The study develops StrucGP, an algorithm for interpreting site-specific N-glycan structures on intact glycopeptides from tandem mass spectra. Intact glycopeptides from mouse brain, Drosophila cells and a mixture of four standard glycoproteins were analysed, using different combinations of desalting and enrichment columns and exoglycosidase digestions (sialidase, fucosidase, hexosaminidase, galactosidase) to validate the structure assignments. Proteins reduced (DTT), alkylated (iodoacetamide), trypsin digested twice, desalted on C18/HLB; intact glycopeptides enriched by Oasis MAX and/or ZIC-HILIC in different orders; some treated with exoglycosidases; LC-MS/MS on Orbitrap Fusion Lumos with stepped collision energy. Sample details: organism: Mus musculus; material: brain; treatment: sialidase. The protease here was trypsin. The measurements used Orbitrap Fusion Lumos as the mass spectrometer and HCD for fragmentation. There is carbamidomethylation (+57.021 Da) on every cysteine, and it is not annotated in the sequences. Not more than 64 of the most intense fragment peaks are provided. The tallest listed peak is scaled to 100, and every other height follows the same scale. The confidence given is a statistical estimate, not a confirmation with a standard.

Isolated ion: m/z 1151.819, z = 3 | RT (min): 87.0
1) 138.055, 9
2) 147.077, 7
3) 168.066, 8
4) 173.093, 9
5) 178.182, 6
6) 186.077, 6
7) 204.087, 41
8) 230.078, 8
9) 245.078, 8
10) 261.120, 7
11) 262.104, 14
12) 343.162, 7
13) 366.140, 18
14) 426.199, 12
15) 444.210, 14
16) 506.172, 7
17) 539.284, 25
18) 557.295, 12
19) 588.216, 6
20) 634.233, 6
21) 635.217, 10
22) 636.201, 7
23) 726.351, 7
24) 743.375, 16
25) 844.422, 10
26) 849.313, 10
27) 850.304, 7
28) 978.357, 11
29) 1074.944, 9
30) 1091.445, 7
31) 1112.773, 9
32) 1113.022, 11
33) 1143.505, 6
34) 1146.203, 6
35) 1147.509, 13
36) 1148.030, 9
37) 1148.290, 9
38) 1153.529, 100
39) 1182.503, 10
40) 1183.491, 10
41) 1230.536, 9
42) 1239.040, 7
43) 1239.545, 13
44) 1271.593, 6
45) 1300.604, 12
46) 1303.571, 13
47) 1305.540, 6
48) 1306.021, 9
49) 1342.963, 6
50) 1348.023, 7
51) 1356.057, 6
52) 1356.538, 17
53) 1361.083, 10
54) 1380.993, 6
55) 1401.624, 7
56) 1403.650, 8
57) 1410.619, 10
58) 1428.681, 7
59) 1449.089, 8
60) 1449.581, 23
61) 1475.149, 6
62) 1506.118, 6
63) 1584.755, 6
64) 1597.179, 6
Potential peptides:
  DNLTLWTSDMQGDGEEQNKEALQ(+0.98)DVEDEN(+0.98)Q: long shot, 35%
  DNLTLWTSDMQGDGEEQNKEALQ(+0.98)DVEDENQ(+0.98): long shot, 10%
  DNLTLWTSDMQGDGEEQ(+0.98)NKEALQDVEDEN(+0.98)Q: long shot, 10%
  DNLTLWTSDMQGDGEEQN(+0.98)KEALQDVEDEN(+0.98)Q: long shot, 5%
Localization is not certain.
Fragment assignments under the best match: {"y1": 147.077, "b2": 230.078, "y2-NH3": 245.078, "y2": 262.104, "b3": 343.162, "b4-H2O": 426.199, "b4": 444.210, "y4": 506.172, "b5-H2O": 539.284, "b5": 557.295, "y5": 635.217, "b6-NH3": 726.351, "b6": 743.375, "b7": 844.422, "y7": 849.313, "y8": 978.357, "y19++": 1074.944, "y9": 1091.445, "y24++": 1356.057, "y25++": 1449.089, "y25++ M+1": 1449.581}